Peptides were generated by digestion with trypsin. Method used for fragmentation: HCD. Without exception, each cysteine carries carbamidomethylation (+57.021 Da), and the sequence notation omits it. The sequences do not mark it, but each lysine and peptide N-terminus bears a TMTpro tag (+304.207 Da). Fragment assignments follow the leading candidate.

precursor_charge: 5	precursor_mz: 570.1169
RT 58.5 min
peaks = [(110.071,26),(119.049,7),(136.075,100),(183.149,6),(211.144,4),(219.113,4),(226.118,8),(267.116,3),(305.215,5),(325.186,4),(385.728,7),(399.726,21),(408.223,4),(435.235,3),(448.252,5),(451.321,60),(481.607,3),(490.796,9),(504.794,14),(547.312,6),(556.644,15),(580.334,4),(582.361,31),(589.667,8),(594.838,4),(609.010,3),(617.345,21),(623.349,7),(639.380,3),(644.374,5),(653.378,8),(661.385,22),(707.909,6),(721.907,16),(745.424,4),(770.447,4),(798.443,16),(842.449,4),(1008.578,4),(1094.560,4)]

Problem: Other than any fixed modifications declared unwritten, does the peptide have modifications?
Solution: No, nothing to report.

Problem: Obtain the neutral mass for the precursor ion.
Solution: 2845.548 Da, from (m/z − 1.00728) × 5.

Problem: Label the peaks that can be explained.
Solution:
110.071 → imm. H
136.075 → imm. Y
183.149 → internal-PL-CO
211.144 → internal-PL
226.118 → internal-PQ
305.215 → cleaved tag
325.186 → internal-PQV
399.726 → b4++
435.235 → internal-PTVH
448.252 → b5++
451.321 → y1
481.607 → b10+++
504.794 → b6++
556.644 → b12+++
582.361 → y2
589.667 → b13+++
594.838 → b8-H2O++
623.349 → b14+++
644.374 → b9-H2O++
653.378 → b9++
661.385 → b3
721.907 → b10++
745.424 → y3
770.447 → a4
798.443 → b4
1008.578 → b6

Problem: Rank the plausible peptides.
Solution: QLDHPLPTVHPQVTYAYMK, probability 99%